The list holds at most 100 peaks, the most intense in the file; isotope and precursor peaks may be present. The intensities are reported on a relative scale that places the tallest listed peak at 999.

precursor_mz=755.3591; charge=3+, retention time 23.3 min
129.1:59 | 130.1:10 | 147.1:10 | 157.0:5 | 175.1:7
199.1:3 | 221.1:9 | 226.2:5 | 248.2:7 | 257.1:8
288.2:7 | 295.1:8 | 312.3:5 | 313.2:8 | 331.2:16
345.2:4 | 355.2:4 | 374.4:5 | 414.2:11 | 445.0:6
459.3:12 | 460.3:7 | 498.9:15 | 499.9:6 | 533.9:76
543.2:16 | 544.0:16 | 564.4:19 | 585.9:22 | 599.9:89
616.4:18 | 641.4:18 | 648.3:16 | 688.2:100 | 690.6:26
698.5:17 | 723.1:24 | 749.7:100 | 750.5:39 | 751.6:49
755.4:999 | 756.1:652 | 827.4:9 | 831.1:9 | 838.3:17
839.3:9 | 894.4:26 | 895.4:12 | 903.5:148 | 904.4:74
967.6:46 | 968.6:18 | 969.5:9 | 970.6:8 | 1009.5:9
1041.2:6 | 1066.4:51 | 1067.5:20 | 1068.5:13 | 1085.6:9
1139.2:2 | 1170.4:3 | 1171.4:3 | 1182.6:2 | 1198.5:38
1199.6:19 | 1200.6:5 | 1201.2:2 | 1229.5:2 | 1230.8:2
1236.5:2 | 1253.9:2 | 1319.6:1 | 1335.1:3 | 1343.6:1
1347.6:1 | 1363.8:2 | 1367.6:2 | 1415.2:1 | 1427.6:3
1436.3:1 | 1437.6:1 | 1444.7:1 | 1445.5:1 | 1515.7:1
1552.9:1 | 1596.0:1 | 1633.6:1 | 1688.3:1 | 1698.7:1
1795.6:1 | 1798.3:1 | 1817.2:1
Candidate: SDKKPDREEIPMSNMGSNTK
How sure: near certain
Also possible: nothing close
Formula: C91H154N28O35S2; Precursor error: -0.8 ppm; Share of listed intensity explained: 31%; Backbone bonds with an ion: 11 of 19; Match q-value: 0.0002; Source protein: Catenin delta-1 (Ctnnd1, P30999); Protein positions: 879-898; Species: Mus musculus; Stretches of unproven order: S1-D2, P5-R7, N14-N18
Peak annotations:
* 147.1 = y1
* 248.2 = y2
* 751.6 = y7
* 838.3 = y8
* 1066.4 = y10
* 533.9 = y10(2+)
* 1437.6 = y13
* 903.5 = y16(2+)
* 967.6 = y17(2+)
* 688.2 = y18(3+)
* 331.2 = b3
* 459.3 = b4
* 827.4 = b7
* 414.2 = b7(2+)
* 1085.6 = b9
* 1198.5 = b10
* 599.9 = b10(2+)
* 648.3 = b11(2+)
* 129.1 = y1-H2O
* 345.2 = y3-NH3
* 564.4 = y15-H2O(3+)
* 894.4 = y16-H2O(2+)
* 313.2 = b3-H2O
* 175.1 = a2
* 749.7 = p-H2O(3+)
* 839.3 = y8 13C
* 1067.5 = y10 13C
* 1199.6 = b10 13C

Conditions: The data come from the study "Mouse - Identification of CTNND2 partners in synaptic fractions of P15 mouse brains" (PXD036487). The material is from Mus musculus. The sample: strain: Swiss; material: brain synaptic membrane fraction; time: postnatal day 15. The protein sample was treated with trypsin for digestion. The peptide ions were fragmented by HCD; the mass spectrometer was Orbitrap Fusion. Fragment tolerance: 0.5 m/z.